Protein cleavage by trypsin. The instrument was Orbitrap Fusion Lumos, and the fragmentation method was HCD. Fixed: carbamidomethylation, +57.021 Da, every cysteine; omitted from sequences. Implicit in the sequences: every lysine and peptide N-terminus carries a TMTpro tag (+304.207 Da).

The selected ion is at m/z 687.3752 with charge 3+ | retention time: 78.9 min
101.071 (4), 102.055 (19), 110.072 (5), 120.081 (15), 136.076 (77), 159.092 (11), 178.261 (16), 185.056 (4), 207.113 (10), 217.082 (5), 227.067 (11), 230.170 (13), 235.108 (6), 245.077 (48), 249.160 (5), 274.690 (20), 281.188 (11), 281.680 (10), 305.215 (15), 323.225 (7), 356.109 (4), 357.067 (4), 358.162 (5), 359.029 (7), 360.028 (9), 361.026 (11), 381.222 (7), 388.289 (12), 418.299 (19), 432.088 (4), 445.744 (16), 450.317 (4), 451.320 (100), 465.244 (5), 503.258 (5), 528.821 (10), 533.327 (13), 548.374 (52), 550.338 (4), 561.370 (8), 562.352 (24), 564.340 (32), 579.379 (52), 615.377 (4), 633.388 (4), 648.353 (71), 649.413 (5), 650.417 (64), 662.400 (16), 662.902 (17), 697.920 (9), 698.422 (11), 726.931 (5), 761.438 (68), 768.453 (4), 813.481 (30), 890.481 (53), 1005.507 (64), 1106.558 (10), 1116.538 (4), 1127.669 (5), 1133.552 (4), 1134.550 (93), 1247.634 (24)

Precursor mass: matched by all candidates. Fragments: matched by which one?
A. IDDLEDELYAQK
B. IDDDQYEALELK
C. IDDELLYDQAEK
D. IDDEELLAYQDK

A
b and y ions with a match: 12 for A, 4 for B, 5 for C and 4 for D.

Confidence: 0.99
Peak labels:
101.071: immonium Q
102.055: immonium E
136.076: immonium Y
207.113: internal-YA-CO
217.082: internal-ED-CO
227.067: internal-ED-H2O
235.108: internal-YA
245.077: internal-ED
281.680: y2-NH3^2+
305.215: intact tag
358.162: internal-DLE
418.299: b1
451.320: y1
533.327: b2
561.370: y2-H2O
562.352: y2-NH3
579.379: y2
633.388: y3-NH3
648.353: b3
650.417: y3
761.438: b4
813.481: y4
890.481: b5
1005.507: b6
1106.558: a7
1116.538: b7-H2O
1134.550: b7
1247.634: b8